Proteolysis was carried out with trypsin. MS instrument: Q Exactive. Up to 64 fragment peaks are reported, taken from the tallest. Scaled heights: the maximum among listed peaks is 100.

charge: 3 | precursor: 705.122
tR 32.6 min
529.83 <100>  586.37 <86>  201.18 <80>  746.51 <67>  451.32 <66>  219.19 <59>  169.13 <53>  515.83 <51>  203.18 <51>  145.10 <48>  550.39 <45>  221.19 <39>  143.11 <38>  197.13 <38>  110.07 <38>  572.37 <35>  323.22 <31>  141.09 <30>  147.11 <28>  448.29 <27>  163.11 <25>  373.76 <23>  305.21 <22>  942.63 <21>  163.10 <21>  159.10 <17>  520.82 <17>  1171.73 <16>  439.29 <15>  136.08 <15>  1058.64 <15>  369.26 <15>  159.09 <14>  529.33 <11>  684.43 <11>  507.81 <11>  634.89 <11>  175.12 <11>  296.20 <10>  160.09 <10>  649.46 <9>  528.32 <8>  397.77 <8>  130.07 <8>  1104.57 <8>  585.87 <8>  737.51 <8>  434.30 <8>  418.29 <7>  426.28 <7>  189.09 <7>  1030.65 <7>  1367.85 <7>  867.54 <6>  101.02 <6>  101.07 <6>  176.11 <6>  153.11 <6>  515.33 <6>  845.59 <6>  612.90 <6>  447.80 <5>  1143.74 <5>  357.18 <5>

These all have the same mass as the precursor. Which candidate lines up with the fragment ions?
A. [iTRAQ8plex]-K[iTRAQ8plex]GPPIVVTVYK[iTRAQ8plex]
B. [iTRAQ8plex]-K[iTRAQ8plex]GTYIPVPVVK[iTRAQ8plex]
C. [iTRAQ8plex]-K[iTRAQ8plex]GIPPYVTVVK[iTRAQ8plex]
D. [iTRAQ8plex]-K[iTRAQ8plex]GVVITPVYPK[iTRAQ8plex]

Pick B, [iTRAQ8plex]-K[iTRAQ8plex]GTYIPVPVVK[iTRAQ8plex]. Count of matched b and y ions: 4 for A, 17 for B, 6 for C and 4 for D.

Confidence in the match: confident
Annotation: 451.32 -> y1, 550.39 -> y2, 649.46 -> y3, 746.51 -> y4, 373.76 -> y4(2+), 942.63 -> y6, 737.51 -> b1, 369.26 -> b1(2+), 397.77 -> b2(2+), 448.29 -> b3(2+), 1058.64 -> b4, 529.83 -> b4(2+), 1171.73 -> b5, 586.37 -> b5(2+), 634.89 -> b6(2+), 1367.85 -> b7, 684.43 -> b7(2+), 439.29 -> b3-18(2+), 520.82 -> b4-18(2+), 1030.65 -> a4, 296.20 -> internal VPV, 136.08 -> Y immonium, 305.21 -> cleaved tag